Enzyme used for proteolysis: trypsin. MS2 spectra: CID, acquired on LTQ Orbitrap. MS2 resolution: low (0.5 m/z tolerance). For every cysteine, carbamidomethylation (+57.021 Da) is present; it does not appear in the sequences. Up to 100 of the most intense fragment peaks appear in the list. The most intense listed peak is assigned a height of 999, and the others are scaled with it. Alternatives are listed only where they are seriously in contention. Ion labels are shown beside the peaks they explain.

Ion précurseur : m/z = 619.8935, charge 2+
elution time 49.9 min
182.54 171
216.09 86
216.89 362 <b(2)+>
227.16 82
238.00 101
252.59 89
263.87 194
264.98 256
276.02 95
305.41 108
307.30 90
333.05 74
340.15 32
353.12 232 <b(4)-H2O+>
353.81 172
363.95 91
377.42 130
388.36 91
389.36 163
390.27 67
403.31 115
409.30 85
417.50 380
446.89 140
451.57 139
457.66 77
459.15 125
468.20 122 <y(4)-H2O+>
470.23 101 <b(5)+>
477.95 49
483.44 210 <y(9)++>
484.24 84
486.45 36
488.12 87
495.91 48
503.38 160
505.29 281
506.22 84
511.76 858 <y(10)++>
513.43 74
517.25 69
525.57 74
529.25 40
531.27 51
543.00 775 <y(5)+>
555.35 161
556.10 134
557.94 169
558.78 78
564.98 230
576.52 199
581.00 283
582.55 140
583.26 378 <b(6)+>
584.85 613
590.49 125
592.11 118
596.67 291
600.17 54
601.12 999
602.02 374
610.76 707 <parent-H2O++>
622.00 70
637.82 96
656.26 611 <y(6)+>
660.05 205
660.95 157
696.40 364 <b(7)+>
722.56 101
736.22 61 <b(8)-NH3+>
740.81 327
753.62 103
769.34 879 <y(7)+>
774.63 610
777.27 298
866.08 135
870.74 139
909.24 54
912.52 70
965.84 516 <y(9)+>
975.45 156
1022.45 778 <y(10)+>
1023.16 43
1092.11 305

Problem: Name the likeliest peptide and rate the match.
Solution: SEGPVLIGILLK [99%]

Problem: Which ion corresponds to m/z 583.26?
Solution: At m/z 583.26 the ion is b(6)+, which denotes the first 6 residues (SEGPVL), charge 1+.

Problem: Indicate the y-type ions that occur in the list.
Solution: y5, y6, y7, y9 and y10.

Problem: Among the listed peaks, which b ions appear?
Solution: b2, b5, b6 and b7.

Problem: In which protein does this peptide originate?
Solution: L-threonine dehydratase (ilvA, A0A2T5IKX1), residues 376 to 387.